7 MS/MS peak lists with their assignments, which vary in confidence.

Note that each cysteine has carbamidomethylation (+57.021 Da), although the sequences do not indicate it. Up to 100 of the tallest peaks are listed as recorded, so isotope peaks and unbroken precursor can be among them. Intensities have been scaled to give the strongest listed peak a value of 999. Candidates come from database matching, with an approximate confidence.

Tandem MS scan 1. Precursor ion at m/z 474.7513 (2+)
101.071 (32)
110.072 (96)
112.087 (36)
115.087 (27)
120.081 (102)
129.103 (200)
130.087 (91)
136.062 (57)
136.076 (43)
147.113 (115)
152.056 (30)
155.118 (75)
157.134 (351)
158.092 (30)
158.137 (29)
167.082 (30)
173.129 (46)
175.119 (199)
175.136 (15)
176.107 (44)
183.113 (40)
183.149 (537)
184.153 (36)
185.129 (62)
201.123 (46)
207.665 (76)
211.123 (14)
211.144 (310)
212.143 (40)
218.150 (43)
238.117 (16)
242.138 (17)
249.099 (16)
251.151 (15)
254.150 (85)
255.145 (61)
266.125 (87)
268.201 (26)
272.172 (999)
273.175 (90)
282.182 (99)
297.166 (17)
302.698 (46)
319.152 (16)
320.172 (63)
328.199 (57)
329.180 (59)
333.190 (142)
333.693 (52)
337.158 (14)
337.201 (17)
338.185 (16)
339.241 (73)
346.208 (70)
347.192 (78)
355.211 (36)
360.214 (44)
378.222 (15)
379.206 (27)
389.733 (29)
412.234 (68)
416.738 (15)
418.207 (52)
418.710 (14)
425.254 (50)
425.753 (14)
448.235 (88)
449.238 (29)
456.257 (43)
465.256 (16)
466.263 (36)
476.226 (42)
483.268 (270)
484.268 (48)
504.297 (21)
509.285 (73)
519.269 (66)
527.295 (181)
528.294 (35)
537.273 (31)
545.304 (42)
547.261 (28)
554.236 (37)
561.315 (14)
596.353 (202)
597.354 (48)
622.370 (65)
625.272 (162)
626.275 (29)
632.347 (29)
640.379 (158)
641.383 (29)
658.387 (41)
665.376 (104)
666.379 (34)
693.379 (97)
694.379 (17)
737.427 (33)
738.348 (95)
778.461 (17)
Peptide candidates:
  LPLATT[+79.9663]PR (90%)
  LPLAT[+79.9663]TPR (5%)
The doubt is over which residue is modified.
Share of listed intensity explained: 49% | Order not shown by the fragments: T5-T6
What each peak is under the best match: 175.119 y(1), 272.172 y(2), 554.236 y(4), 625.272 y(5), 738.348 y(6), 418.207 y(7)++, 211.144 b(2), 158.092 y(1)-NH3, 255.145 y(2)-NH3, 355.211 y(3)-H3PO4, 456.257 y(4)-H3PO4, 527.295 y(5)-H3PO4, 640.379 y(6)-H3PO4, 737.427 y(7)-H3PO4, 183.149 a(2), 157.134 internal LA-CO, 185.129 internal LA, 282.182 internal PLA, 112.087 imm. R-NH3, 158.137 internal LA-CO 13C, 184.153 a(2) 13C, 273.175 y(2) 13C, 418.710 y(7)++ 13C, 528.294 y(5)-H3PO4 13C, 626.275 y(5) 13C, 641.383 y(6)-H3PO4 13C

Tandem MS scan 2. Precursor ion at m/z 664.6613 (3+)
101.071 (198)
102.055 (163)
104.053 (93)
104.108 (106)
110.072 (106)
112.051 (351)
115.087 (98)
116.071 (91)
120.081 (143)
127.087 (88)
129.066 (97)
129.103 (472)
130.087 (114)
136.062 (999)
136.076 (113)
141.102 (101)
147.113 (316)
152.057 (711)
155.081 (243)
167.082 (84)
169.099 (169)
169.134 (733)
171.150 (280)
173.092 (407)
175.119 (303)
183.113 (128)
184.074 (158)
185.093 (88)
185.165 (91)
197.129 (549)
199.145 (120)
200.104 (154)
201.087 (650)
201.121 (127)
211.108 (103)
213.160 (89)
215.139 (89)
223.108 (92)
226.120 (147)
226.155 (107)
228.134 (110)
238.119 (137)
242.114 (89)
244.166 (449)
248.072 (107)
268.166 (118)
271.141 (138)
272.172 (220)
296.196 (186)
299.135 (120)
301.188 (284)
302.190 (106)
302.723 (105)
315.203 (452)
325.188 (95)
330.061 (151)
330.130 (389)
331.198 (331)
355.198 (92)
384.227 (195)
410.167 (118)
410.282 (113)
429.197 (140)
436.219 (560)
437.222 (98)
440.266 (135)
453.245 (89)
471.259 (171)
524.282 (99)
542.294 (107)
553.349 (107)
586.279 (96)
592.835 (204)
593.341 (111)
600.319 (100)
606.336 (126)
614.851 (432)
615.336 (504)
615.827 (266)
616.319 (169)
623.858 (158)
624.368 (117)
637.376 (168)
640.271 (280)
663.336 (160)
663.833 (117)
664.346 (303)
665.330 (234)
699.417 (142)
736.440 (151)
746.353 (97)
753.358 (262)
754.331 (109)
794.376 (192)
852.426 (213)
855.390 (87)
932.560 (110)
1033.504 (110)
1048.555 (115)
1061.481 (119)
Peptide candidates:
  AEEVQGSATAPVVLASS[+79.9663]PAK (95%)
  AEEVQGSATAPVVLAS[+79.9663]SPAK (5%)
The doubt is over which residue is modified.
Share of listed intensity explained: 26% | Order not shown by the fragments: A1-E2, Q5-A10, P11-V12, A15-S17, P18-A19
What each peak is under the best match: 147.113 y(1), 315.203 y(3), 640.271 y(6), 753.358 y(7), 852.426 y(8), 1048.555 y(10), 201.087 b(2), 330.130 b(3), 429.197 b(4), 129.103 y(1)-H2O, 130.087 y(1)-NH3, 201.121 y(2)-NH3, 384.227 y(4)-H3PO4, 471.259 y(5)-H3PO4, 542.294 y(6)-H3PO4, 754.331 b(8)-H2O, 855.390 b(9)-H2O, 173.092 a(2), 268.166 internal APV, 296.196 internal PVV, 101.071 imm. Q, 102.055 imm. E

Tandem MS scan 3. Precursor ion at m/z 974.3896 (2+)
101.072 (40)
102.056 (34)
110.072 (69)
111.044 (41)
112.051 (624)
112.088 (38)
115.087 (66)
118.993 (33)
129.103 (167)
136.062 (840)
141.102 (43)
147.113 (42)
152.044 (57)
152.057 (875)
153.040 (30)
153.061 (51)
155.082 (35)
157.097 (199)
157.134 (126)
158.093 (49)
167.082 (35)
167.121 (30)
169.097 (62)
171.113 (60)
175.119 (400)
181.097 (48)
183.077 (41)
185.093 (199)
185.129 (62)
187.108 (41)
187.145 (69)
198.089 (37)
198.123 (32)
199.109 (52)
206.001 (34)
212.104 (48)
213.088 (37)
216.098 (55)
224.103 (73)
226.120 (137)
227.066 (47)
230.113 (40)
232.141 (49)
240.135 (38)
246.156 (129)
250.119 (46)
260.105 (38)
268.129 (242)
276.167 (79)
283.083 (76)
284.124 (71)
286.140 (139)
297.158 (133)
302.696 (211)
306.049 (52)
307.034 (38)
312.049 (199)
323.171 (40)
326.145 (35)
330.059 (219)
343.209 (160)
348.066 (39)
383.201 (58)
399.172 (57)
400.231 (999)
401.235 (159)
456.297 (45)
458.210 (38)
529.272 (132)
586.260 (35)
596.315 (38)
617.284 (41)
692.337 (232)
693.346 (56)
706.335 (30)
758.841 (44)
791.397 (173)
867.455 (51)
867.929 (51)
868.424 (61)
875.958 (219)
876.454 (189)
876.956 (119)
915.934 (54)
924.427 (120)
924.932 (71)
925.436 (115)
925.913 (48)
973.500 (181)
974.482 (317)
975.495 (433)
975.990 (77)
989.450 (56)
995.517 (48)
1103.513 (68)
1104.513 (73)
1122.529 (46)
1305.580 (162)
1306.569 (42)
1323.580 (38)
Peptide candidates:
  SPTMQSDNS[+79.9663]EVYEPAGR (55%)
  SPTMQS[+79.9663]DNSEVYEPAGR (45%)
The doubt is over which residue is modified.
What each peak is under the best match: 175.119 y(1), 232.141 y(2), 400.231 y(4), 529.272 y(5), 692.337 y(6), 185.093 b(2), 286.140 b(3), 158.093 y(1)-NH3, 383.201 y(4)-NH3, 1103.513 y(10)-H3PO4, 1305.580 y(12)-H3PO4, 167.082 b(2)-H2O, 268.129 b(3)-H2O, 399.172 b(4)-H2O, 157.097 a(2), 226.120 internal PAG, 458.210 internal PTMQ, 101.072 imm. Q, 102.056 imm. E, 112.088 imm. R-NH3, 401.235 y(4) 13C, 693.346 y(6) 13C, 1104.513 y(10)-H3PO4 13C

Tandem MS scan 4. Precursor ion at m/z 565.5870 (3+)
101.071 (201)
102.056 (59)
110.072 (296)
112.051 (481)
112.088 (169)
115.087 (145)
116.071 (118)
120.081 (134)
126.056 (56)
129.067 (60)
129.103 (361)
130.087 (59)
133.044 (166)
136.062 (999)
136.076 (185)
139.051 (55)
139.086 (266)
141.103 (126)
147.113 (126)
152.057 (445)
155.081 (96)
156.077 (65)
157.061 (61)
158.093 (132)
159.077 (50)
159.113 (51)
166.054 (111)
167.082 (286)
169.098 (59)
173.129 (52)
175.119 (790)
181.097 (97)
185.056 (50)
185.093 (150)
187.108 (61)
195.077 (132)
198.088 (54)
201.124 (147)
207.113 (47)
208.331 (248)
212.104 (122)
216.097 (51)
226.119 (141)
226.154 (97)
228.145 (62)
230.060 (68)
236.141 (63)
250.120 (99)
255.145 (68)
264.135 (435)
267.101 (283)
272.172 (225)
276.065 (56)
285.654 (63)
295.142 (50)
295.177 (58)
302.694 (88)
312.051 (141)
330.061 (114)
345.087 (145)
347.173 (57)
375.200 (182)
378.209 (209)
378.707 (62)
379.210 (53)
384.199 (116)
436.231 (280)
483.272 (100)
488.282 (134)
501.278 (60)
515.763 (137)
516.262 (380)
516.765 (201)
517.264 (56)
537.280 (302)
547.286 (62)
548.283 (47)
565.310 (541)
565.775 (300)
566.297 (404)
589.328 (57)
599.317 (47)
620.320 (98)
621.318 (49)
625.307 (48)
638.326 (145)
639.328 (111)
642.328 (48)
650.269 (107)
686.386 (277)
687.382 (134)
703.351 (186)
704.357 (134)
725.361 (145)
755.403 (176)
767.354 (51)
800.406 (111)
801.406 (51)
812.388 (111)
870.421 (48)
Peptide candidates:
  RASSVS[+79.9663]SQSSTTGGFR (45%)
  RAS[+79.9663]SVSSQSSTTGGFR (30%)
  RASS[+79.9663]VSSQSSTTGGFR (10%)
  RASSVSS[+79.9663]QSSTTGGFR (5%)
The doubt is over which residue is modified.
What each peak is under the best match: 175.119 y(1), 436.231 y(4), 537.280 y(5), 638.326 y(6), 725.361 y(7), 812.388 y(8), 228.145 b(2), 158.093 b(3)++, 501.278 b(5), 620.320 y(6)-H2O, 384.199 b(4)-H2O, 483.272 b(5)-H2O, 650.269 b(6)-H2O, 285.654 b(6)-H3PO4++, 101.071 imm. Q, 112.088 imm. R-NH3, 120.081 imm. F, 621.318 y(6)-H2O 13C, 639.328 y(6) 13C

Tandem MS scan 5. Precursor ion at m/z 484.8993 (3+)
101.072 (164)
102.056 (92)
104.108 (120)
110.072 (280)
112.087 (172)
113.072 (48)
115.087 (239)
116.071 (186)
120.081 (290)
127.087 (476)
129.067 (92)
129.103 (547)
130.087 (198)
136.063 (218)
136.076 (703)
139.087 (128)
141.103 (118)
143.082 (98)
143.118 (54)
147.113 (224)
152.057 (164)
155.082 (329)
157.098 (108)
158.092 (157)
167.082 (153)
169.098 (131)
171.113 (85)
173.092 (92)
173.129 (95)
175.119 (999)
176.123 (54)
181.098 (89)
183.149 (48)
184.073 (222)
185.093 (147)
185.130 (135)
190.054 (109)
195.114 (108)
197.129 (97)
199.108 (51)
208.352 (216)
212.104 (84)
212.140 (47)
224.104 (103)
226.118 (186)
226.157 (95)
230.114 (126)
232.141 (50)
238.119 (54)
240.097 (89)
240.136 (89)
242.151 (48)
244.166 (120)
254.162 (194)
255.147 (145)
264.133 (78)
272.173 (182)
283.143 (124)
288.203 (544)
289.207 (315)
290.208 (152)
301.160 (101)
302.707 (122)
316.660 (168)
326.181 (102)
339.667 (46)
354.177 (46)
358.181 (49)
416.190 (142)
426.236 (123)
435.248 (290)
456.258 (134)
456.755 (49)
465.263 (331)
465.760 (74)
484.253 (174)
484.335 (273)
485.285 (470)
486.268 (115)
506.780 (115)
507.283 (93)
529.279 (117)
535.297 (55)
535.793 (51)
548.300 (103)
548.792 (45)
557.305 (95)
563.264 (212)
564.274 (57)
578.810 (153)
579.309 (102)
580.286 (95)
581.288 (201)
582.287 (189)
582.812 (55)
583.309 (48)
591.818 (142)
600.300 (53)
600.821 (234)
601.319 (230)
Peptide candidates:
  GPSTT[+79.9663]PSRAETLR (85%)
  GPSTTPS[+79.9663]RAETLR (5%)
The doubt is over which residue is modified.
Share of listed intensity explained: 26% | Order not shown by the fragments: G1-P2, S3-T5, P6-T11
What each peak is under the best match: 175.119 y(1), 288.203 y(2), 465.263 y(8)++, 155.082 b(2), 158.092 y(1)-NH3, 456.258 y(8)-H2O++, 506.780 y(9)-H3PO4++, 557.305 y(10)-H3PO4++, 600.821 y(11)-H3PO4++, 224.104 b(3)-H2O, 127.087 a(2), 102.056 imm. E, 112.087 imm. R-NH3, 176.123 y(1) 13C, 465.760 y(8)++ 13C, 507.283 y(9)-H3PO4++ 13C, 601.319 y(11)-H3PO4++ 13C

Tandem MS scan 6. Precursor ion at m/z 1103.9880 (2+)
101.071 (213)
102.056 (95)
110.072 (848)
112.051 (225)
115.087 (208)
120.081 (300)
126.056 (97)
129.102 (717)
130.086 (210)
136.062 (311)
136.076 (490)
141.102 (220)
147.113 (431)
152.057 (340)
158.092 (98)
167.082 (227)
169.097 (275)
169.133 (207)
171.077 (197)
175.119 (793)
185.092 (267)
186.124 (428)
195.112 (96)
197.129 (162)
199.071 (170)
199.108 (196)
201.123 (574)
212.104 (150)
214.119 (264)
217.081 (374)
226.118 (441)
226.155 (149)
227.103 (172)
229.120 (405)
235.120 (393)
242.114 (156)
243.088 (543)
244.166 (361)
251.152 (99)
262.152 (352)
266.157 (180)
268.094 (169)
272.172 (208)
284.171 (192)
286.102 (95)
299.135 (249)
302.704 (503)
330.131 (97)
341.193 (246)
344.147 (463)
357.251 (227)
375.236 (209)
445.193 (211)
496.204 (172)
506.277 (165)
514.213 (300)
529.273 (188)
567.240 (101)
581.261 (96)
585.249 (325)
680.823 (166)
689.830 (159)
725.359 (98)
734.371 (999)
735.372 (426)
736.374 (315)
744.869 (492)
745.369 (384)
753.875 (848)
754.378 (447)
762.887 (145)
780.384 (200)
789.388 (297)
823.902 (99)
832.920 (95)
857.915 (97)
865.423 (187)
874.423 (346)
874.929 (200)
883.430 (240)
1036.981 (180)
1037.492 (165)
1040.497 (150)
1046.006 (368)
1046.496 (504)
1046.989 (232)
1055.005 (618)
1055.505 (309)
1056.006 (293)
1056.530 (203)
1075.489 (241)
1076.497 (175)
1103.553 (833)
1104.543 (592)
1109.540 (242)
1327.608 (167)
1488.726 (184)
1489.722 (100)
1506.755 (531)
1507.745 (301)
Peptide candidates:
  DLDTSAPSGGVGGGRPSS[+79.9663]STGHK (65%)
  DLDTSAPSGGVGGGRPS[+79.9663]SSTGHK (30%)
The doubt is over which residue is modified.
What each peak is under the best match: 147.113 y(1), 284.171 y(2), 341.193 y(3), 529.273 y(5), 229.120 b(2), 344.147 b(3), 445.193 b(4), 1327.608 b(15), 129.102 y(1)-H2O, 130.086 y(1)-NH3, 567.240 y(11)-NH3++, 1109.540 y(12)-H3PO4, 1506.755 y(17)-H3PO4, 753.875 y(17)-H3PO4++, 789.388 y(18)-H3PO4++, 832.920 y(19)-H3PO4++, 883.430 y(20)-H3PO4++, 514.213 b(5)-H2O, 585.249 b(6)-H2O, 201.123 a(2), 1055.005 precursor-H3PO4++, 214.119 internal GGV, 242.114 internal PSG, 299.135 internal PSGG, 110.072 imm. H, 754.378 y(17)-H3PO4++ 13C, 1055.505 precursor-H3PO4++ 13C, 1056.006 precursor-H3PO4++ 13C2

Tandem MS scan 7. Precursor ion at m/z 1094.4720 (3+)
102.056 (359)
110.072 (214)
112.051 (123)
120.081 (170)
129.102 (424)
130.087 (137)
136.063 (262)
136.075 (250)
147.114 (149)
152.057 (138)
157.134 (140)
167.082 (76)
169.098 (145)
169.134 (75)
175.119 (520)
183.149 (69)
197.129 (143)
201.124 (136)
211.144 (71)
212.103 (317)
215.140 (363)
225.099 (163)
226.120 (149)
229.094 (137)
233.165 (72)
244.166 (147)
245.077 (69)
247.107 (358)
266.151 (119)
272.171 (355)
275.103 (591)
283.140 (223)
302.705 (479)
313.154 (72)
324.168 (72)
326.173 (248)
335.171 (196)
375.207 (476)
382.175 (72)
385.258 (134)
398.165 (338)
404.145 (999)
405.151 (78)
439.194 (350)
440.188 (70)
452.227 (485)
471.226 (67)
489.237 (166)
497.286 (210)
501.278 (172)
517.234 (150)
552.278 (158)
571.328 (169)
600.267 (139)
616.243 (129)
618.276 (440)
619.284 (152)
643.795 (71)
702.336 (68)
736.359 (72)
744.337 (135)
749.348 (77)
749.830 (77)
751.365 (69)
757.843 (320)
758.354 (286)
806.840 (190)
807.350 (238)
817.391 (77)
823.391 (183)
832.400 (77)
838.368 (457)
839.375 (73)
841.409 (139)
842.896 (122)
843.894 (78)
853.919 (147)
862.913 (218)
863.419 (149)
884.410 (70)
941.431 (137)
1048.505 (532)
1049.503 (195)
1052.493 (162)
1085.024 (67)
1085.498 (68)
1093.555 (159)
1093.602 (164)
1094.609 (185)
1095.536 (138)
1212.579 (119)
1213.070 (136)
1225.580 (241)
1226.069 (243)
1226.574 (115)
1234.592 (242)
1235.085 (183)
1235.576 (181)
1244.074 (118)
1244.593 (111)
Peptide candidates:
  [-17.0265]-QYELT[+79.9663]PNADMS[+79.9663]KPSSRPTSPLPSSDYNR (20%)
  [-17.0265]-QYELTPNADMS[+79.9663]KPSSRPTS[+79.9663]PLPSSDYNR (15%)
  [-17.0265]-QYELT[+79.9663]PNADMSKPSSRPTS[+79.9663]PLPSSDYNR (15%)
  [-17.0265]-QYELTPNADMSKPSS[+79.9663]RPTS[+79.9663]PLPSSDYNR (10%)
  other (40%)
The doubt is over which residue is modified.
What each peak is under the best match: 175.119 y(1), 452.227 y(3), 838.368 y(7), 1048.505 y(9), 832.400 y(15)++, 275.103 b(2), 404.145 b(3), 517.234 b(4), 736.359 y(13)-H2O++, 823.391 y(15)-H2O++, 1085.498 y(19)-NH3++, 600.267 b(5)-H3PO4, 247.107 a(2), 489.237 a(4), 283.140 internal PNA, 398.165 internal PNAD, 102.056 imm. E, 136.075 imm. Y, 405.151 b(3) 13C, 839.375 y(7) 13C, 1049.503 y(9) 13C

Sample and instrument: The sample is from Neurospora crassa. Mycelia lysed, reduced, alkylated, trypsin digested, C18 desalted; 200 µg peptides enriched for phosphopeptides by Fe3+-NTA IMAC; label-free LC-MS/MS on Q Exactive (HF) for global and phospho-proteome. The protease used was trypsin.